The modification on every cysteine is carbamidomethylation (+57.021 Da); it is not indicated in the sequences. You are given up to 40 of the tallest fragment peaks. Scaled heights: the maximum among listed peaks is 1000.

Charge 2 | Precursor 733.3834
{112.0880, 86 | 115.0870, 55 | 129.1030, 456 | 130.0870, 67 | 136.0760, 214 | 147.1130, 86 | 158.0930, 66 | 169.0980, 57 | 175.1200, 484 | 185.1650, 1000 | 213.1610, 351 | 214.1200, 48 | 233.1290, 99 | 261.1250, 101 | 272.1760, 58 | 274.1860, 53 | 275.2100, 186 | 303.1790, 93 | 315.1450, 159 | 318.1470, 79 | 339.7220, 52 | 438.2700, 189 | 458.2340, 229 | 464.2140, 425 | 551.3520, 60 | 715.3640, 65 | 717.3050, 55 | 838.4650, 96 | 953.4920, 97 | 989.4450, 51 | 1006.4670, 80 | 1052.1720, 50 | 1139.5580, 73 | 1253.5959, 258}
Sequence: IVNGEDSEALYKK
Confidence: confident
Modifications: none
Formula: C64H104N16O23
Monoisotopic mass: 1464.7460 Da
Share of listed intensity explained: 57%
Cleavages seen: 8 of 12
Stretches of unproven order: I1-V2, G4-E5, S7-A9
Fragment annotation: 129.1030: y1-H2O, 130.0870: y1-NH3, 136.0760: Y immonium, 147.1130: y1, 185.1650: a2, 213.1610: b2, 214.1200: internal VN, 275.2100: y2, 438.2700: y3, 551.3520: y4, 838.4650: y7, 953.4920: y8, 1139.5580: y10, 1253.5959: y11

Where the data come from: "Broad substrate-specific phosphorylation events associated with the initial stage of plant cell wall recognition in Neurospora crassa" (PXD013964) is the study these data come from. Organism of origin: Neurospora crassa. Sample conditions: strain: FGSC 2489; genotype: wild type; medium: Vogel's salts, pre-grown on 2% sucrose; treatment: D-xylose; dose: 2 mM; time: 2 minute. The sample was digested using trypsin. Spectra were acquired on Q Exactive.